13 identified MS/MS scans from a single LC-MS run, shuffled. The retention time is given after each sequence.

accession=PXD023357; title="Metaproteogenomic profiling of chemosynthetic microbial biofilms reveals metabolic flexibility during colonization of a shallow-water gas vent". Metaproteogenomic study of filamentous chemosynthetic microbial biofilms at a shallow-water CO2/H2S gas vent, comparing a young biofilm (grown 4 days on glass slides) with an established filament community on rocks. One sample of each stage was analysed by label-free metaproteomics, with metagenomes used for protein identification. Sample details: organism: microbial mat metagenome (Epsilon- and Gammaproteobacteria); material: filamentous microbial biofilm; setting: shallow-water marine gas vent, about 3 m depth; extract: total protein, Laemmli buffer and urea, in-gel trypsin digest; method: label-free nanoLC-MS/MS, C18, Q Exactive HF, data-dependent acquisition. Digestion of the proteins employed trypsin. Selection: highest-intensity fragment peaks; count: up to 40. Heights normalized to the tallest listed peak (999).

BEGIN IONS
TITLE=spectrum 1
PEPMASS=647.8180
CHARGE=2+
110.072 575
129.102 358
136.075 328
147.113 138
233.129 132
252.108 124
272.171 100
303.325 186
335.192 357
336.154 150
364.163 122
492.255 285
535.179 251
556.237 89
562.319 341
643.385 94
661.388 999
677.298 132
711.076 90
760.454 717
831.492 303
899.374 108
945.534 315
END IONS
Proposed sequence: DSM[Oxidation]NAVVNISTK (confident, 99%)
Fragment assignments: 661.388: y6, 760.454: y7, 129.102: y1-H2O, 335.192: y3, 562.319: y5, 945.534: y9, 831.492: y8, 535.179: b5, 147.113: y1
RT (min): 56.4

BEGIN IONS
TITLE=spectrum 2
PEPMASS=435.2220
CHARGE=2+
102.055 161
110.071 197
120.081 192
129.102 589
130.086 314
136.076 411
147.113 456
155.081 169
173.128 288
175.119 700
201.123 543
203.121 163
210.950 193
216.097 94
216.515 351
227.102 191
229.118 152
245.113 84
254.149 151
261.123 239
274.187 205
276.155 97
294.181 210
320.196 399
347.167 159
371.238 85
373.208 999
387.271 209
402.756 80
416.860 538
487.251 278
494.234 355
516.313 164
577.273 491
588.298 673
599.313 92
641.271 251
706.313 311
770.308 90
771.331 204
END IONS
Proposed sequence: [Gln->pyro-Glu]-QAVTNPEK (confident, 99%)
Fragment assignments: 373.208: y3, 588.298: y5, 129.102: y1-H2O, 147.113: y1, 130.086: y1-NH3, 487.251: y4, 155.081: a2, 102.055: immonium E, 254.149: a3, 276.155: y2
RT (min): 38.3

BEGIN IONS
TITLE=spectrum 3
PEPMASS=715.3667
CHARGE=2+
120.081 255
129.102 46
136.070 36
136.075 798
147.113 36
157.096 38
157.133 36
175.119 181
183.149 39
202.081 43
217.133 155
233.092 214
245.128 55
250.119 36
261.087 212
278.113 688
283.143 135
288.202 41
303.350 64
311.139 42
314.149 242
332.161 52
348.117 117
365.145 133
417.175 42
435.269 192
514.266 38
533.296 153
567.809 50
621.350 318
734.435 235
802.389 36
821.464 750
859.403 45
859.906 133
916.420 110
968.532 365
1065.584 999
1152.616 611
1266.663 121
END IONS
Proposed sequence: YNSPFSLWFLR (confident, 99%)
Fragment assignments: 1065.584: y8, 136.075: immonium Y, 821.464: y6, 278.113: b2, 1152.616: y9, 968.532: y7, 621.350: y4, 120.081: immonium F, 314.149: internal SPF-H2O, 734.435: y5, 261.087: b2-NH3, 435.269: y3, 175.119: y1, 217.133: internal PF-CO, 533.296: y8++, 365.145: b3, 1266.663: y10, 348.117: b3-NH3, 245.128: internal PF, 332.161: internal SPF, 567.809: y9-H2O++, 202.081: internal NS, 288.202: y2, 250.119: a2
RT (min): 154.1

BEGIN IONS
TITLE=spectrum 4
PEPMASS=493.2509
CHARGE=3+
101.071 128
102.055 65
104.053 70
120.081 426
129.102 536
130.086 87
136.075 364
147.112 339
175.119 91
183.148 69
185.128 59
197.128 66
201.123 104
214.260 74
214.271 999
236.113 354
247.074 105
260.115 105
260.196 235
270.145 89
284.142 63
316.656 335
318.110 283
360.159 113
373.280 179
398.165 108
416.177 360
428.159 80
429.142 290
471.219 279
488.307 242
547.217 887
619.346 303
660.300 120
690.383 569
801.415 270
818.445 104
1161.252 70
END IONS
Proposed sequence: GDKDMIQAMDILK (confident, 99%)
Fragment assignments: 547.217: b5, 690.383: y6, 129.102: y1-H2O, 416.177: b4, 147.112: y1, 619.346: y5, 318.110: internal AMD, 801.415: y7-NH3, 488.307: y4, 260.196: y2, 373.280: y3, 101.071: immonium Q, 660.300: b6, 360.159: internal DMI, 398.165: b4-H2O, 247.074: internal DM, 818.445: y7, 130.086: y1-NH3, 104.053: immonium M
RT (min): 123.2

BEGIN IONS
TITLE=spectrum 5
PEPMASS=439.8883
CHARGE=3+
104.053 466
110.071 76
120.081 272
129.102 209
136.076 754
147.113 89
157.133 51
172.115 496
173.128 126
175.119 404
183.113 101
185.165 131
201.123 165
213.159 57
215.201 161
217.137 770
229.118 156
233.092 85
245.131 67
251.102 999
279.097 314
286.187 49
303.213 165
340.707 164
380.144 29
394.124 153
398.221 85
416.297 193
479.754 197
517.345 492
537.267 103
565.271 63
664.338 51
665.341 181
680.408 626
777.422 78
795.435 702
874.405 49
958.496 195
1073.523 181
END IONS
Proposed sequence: MLDYDYTIKR (confident, 99%)
Fragment assignments: 251.102: internal DY-CO, 217.137: a2, 136.076: immonium Y, 795.435: y6, 680.408: y5, 517.345: y4, 104.053: immonium M, 175.119: y1, 279.097: internal DY, 479.754: y7++, 958.496: y7, 416.297: y3, 1073.523: y8, 303.213: y2, 201.123: internal LD-CO, 340.707: y5++, 229.118: internal LD, 394.124: internal DYD, 537.267: y8++, 398.221: y6++, 777.422: y6-H2O, 245.131: b2, 286.187: y2-NH3, 380.144: internal DYT
RT (min): 73.4

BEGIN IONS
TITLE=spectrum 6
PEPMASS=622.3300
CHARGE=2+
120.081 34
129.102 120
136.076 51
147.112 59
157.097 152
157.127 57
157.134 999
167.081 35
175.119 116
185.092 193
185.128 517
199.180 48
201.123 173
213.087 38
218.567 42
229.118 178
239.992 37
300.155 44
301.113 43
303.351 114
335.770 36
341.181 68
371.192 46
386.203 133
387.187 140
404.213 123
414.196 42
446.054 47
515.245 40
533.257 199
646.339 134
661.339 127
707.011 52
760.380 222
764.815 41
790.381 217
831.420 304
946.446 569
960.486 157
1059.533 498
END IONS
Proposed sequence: AIIDANLEQEK (confident, 99%)
Fragment assignments: 157.134: a2, 946.446: y8, 185.128: b2, 1059.533: y9, 831.420: y7, 760.380: y6, 533.257: y4, 229.118: internal ID, 201.123: internal ID-CO, 387.187: y3-NH3, 646.339: y5, 386.203: y3-H2O, 404.213: y3, 129.102: y1-H2O, 147.112: y1, 371.192: internal LEQ, 300.155: internal IDA, 301.113: internal DAN, 414.196: internal IDAN, 515.245: y4-H2O
RT (min): 72.4

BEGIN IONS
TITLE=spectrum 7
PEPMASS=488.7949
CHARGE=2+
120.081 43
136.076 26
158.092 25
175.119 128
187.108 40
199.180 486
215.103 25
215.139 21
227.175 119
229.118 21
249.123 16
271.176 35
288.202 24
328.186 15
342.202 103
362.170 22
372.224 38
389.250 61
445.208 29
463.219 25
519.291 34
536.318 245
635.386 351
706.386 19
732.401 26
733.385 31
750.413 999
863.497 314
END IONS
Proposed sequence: ILDVFTLR (confident, 99%)
Fragment assignments: 750.413: y6, 199.180: a2, 635.386: y5, 863.497: y7, 536.318: y4, 175.119: y1, 227.175: b2, 342.202: b3, 389.250: y3, 120.081: immonium F, 187.108: internal DV-CO, 372.224: y3-NH3, 271.176: y2-NH3, 519.291: y4-NH3, 733.385: y6-NH3, 732.401: y6-H2O, 463.219: internal DVFT, 158.092: y1-NH3, 215.103: internal DV, 288.202: y2, 362.170: internal DVF, 215.139: internal TL, 229.118: internal LD, 249.123: internal FT, 328.186: internal LDV
RT (min): 132.8

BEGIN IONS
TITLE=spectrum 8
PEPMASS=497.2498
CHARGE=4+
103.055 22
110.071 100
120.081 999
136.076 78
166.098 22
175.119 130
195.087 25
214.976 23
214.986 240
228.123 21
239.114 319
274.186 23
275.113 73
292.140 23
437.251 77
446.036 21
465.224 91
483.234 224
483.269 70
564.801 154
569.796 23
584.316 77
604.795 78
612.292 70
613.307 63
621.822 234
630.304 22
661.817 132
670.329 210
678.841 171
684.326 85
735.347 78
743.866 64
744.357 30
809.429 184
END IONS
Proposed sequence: HTPFFNNYRPQFYVR (confident, 99%)
Fragment assignments: 120.081: immonium F, 239.114: b2, 621.822: y9++, 483.234: b4, 670.329: y10-NH3++, 809.429: y6, 678.841: y10++, 564.801: y8++, 175.119: y1, 110.071: immonium H, 465.224: b4-H2O, 136.076: immonium Y, 437.251: y3, 584.316: y4, 483.269: y7++, 612.292: b5-H2O, 743.866: y11-NH3++, 613.307: y9-NH3++, 274.186: y2, 630.304: b5
RT (min): 111.8

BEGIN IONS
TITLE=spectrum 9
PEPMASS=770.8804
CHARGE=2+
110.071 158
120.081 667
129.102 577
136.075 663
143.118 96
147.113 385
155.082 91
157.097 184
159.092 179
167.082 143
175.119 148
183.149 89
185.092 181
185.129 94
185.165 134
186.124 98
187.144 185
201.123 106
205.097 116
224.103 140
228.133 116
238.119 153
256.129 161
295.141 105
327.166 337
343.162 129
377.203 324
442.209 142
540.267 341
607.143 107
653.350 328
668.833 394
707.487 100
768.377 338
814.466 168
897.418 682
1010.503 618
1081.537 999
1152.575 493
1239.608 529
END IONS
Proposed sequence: FGPSAALEDLYTEK (confident, 99%)
Fragment assignments: 1081.537: y9, 897.418: y7, 120.081: immonium F, 136.075: immonium Y, 1010.503: y8, 129.102: y1-H2O, 1239.608: y11, 1152.575: y10, 668.833: y12++, 147.113: y1, 540.267: y4, 768.377: y6, 327.166: internal PSAA, 653.350: y5, 377.203: y3, 157.097: internal PS-CO, 185.092: internal PS, 256.129: internal PSA, 238.119: internal PSA-H2O, 167.082: internal PS-H2O, 442.209: b5-H2O, 205.097: b2, 185.129: internal AL, 155.082: internal GP
RT (min): 125.6

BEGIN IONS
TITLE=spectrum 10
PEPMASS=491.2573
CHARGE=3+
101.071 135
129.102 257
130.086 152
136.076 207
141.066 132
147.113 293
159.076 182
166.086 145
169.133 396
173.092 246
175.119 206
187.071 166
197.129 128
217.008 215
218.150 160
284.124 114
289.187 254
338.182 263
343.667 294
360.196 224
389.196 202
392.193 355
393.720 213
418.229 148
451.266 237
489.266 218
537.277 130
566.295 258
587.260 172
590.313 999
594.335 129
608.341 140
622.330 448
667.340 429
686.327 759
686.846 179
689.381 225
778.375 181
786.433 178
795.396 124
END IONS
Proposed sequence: VM[Oxidation]RPGEPVTAEAAK (confident, 98%)
Fragment assignments: 590.313: y6, 686.327: b6, 622.330: b6-CH4SO, 169.133: internal PV-CO, 392.193: b7++, 343.667: b6++, 147.113: y1, 129.102: y1-H2O, 289.187: y3, 173.092: internal TA, 689.381: y7, 489.266: y5, 393.720: y8++, 159.076: internal GE-CO, 686.846: y13++, 786.433: y8, 187.071: internal GE, 218.150: y2, 130.086: y1-NH3, 418.229: y4, 197.129: internal PV, 284.124: internal PGE
RT (min): 40.0

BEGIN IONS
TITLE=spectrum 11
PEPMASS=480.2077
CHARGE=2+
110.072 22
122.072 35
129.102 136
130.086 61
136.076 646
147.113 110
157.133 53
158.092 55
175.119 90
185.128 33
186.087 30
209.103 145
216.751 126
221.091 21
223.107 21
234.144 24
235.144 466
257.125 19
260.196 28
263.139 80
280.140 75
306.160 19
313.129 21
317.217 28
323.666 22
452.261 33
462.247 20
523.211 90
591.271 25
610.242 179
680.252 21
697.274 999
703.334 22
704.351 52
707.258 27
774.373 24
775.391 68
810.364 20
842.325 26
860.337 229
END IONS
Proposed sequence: VYSSGC[Carbamidomethyl]MR (confident, 99%)
Fragment assignments: 697.274: y6, 136.076: immonium Y, 235.144: a2, 860.337: y7, 610.242: y5, 175.119: y1, 523.211: y4, 263.139: b2, 158.092: y1-NH3, 842.325: y7-H2O, 680.252: y6-NH3, 306.160: y2
RT (min): 32.9

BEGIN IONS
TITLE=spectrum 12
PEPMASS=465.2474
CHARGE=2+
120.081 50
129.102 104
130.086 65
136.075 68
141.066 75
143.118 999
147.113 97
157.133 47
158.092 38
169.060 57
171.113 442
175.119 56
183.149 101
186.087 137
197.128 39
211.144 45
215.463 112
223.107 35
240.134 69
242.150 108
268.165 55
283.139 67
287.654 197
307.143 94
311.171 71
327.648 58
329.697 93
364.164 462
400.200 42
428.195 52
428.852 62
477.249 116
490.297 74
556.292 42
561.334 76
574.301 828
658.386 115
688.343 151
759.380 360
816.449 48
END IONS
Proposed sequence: GIANPIGC[Carbamidomethyl]K (confident, 99%)
Fragment assignments: 143.118: a2, 574.301: y5, 364.164: y3, 171.113: b2, 759.380: y7, 287.654: y5++, 688.343: y6, 186.087: internal AN, 477.249: y4, 242.150: b3, 129.102: y1-H2O, 183.149: internal PI-CO, 147.113: y1, 307.143: y2, 283.139: internal ANP, 130.086: y1-NH3, 268.165: internal PIG, 428.195: internal PIGC[Carbamidomethyl], 211.144: internal PI, 158.092: internal AN-CO
RT (min): 53.5

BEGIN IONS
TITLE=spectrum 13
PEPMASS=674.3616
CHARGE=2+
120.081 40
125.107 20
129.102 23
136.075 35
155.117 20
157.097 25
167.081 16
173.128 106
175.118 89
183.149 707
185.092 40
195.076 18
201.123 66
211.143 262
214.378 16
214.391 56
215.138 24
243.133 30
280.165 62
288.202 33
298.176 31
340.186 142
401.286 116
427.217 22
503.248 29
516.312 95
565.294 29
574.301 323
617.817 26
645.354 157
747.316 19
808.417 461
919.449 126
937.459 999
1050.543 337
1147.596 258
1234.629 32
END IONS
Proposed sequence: LSPIEYEDILR (confident, 99%)
Fragment assignments: 937.459: y7, 183.149: internal PI-CO, 808.417: y6, 1050.543: y8, 574.301: y9++, 211.143: internal PI, 1147.596: y9, 645.354: y5, 340.186: internal PIE, 919.449: y7-H2O, 401.286: y3, 173.128: a2, 516.312: y4, 175.118: y1, 201.123: b2, 280.165: b3-H2O, 185.092: internal SP, 136.075: immonium Y, 288.202: y2, 1234.629: y10, 298.176: b3, 243.133: internal IE, 503.248: internal PIEY, 565.294: y9-H2O++, 617.817: y10++, 157.097: internal SP-CO, 215.138: internal IE-CO, 427.217: internal SPIE, 747.316: internal PIEYED, 167.081: internal SP-H2O
RT (min): 129.2